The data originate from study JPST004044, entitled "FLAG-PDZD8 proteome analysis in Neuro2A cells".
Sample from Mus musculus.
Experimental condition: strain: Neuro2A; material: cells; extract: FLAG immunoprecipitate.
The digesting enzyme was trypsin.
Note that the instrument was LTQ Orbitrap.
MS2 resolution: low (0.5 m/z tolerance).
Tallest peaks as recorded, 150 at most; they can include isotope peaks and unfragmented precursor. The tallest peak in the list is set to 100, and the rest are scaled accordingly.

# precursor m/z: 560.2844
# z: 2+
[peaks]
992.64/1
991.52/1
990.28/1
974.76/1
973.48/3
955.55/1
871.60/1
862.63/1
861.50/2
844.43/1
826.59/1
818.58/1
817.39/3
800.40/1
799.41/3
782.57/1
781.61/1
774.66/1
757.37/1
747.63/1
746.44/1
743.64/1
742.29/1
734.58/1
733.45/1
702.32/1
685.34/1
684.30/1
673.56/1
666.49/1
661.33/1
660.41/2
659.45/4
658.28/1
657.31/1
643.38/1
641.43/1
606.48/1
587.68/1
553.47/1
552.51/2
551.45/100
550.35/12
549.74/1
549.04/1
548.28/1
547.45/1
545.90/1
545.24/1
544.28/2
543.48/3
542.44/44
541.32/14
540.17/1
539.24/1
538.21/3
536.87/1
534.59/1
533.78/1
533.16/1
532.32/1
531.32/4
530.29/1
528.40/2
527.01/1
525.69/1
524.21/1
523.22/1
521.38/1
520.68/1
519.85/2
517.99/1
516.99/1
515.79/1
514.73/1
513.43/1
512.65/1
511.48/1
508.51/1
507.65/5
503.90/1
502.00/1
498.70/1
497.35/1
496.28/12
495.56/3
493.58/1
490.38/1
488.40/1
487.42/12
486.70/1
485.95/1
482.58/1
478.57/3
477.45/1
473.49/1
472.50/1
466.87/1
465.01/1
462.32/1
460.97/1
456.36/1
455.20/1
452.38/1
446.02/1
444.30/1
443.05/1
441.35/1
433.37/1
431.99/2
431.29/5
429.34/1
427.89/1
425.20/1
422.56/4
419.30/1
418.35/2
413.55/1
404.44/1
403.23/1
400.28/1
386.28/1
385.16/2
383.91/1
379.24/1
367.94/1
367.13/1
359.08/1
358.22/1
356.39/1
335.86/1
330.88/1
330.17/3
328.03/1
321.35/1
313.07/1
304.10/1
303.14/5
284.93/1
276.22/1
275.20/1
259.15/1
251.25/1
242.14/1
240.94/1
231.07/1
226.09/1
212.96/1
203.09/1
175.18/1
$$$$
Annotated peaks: y2 = 303.14, y5(2+) = 330.17, y7(2+) = 431.29, y4 = 531.32, y4 13C = 532.32, precursor-18(2+) = 551.45, y5 = 659.45, y5 13C = 660.41, b7-18 = 799.41, b7-18 13C = 800.40, b7 = 817.39, b7 13C = 818.58
Possible identities:
- EESDKIDRK (prob. 0.99)
PTMs: none
Chemical formula: C45H78N14O19
Monoisotopic mass: 1118.5568 Da
Precursor error: -2.2 ppm
Intensity explained: 39%
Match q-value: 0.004
Protein match: Probable helicase senataxin (Setx, A2AKX3)
Position in protein: 620-628